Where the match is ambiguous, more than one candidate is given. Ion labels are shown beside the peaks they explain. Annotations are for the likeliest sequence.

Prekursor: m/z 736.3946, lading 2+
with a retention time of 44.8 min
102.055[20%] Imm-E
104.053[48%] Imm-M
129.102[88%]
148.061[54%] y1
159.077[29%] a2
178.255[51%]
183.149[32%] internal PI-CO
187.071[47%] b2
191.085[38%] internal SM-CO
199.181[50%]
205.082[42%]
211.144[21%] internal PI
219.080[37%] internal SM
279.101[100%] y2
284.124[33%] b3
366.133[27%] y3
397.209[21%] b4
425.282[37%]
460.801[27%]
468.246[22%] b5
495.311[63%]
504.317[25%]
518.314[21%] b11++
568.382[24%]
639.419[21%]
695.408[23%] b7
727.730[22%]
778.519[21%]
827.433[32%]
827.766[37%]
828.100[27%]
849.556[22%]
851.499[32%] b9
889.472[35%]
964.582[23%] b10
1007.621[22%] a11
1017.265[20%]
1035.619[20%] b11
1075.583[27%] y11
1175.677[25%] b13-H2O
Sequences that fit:
#1 DAPIAKVGVLAASME (99%)
PTMs: none
Formula: C64H110N16O21S
Theoretical neutral mass: 1470.7752 Da
Precursor mass error: -0.4 ppm
Explained intensity: 53%
Cleavages seen: 11 of 14
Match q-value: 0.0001
From protein: LIM domain and actin-binding protein 1 (LIMA1, Q9UHB6)
Species: Homo sapiens
Observed mass: 1470.775 Da
Stretches of unproven order: D1-A2, K6-V7, G8-V9

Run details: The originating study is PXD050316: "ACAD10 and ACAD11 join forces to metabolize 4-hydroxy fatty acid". In terms of species, the sample is from Homo sapiens. HA/SBP-tagged ACAD10 affinity-purified from HepG2 lysate with anti-HA or streptavidin beads; S-Trap digestion with trypsin/LysC; nano-LC reversed-phase C18 gradient; Orbitrap Fusion Lumos DDA with HCD, Orbitrap MS1/MS2; Proteome Discoverer Sequest search. Experimental condition: material: cell lysate affinity pull-down; extract: anti-HA pull-down. For these measurements the instrument was Orbitrap Fusion Lumos and fragmentation was done by HCD.